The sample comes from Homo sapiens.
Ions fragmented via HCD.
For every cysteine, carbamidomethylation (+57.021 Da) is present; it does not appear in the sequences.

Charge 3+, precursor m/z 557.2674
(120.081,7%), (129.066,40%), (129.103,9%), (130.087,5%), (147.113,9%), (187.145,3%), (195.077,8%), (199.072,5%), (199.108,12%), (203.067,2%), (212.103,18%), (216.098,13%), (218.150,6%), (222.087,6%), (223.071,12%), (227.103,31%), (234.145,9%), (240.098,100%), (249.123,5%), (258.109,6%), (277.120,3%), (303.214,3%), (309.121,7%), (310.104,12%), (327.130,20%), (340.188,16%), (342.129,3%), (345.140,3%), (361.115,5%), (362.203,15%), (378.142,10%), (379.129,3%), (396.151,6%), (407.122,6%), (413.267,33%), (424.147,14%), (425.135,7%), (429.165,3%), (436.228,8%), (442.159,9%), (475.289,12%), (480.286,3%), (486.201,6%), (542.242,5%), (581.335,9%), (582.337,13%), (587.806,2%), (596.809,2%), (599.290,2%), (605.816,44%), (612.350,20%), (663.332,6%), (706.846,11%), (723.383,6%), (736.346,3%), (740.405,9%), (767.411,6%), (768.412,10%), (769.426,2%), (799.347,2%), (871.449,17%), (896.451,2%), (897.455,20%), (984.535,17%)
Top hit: EQSDPELMQHLGASK
Reliability: high
Theoretical neutral mass: 1668.7777 Da
Precursor mass error: +1.6 ppm
Bonds covered: 11 of 14
Protein match: GTP cyclohydrolase 1 feedback regulatory protein (GCHFR, P30047)
Position in protein: 22-36
Stretches of unproven order: E1-Q2, P5-E6, G12-A13
Matched peaks: 147.113 = y1 | 234.145 = y2 | 362.203 = y4 | 475.289 = y5 | 612.350 = y6 | 740.405 = y7 | 871.449 = y8 | 436.228 = y8²⁺ | 984.535 = y9 | 605.816 = y11²⁺ | 663.332 = y12²⁺ | 706.846 = y13²⁺ | 258.109 = b2 | 345.140 = b3 | 799.347 = b7 | 129.103 = y1-H2O | 130.087 = y1-NH3 | 723.383 = y7-NH3 | 596.809 = y11-H2O²⁺ | 240.098 = b2-H2O | 327.130 = b3-H2O | 442.159 = b4-H2O | 129.066 = internal GA | 199.108 = internal PE-CO | 203.067 = internal SD | 216.098 = internal QS | 227.103 = internal PE | 340.188 = internal PEL | 342.129 = internal DPE | 429.165 = internal SDPE | 599.290 = internal PELMQ | 736.346 = internal PELMQH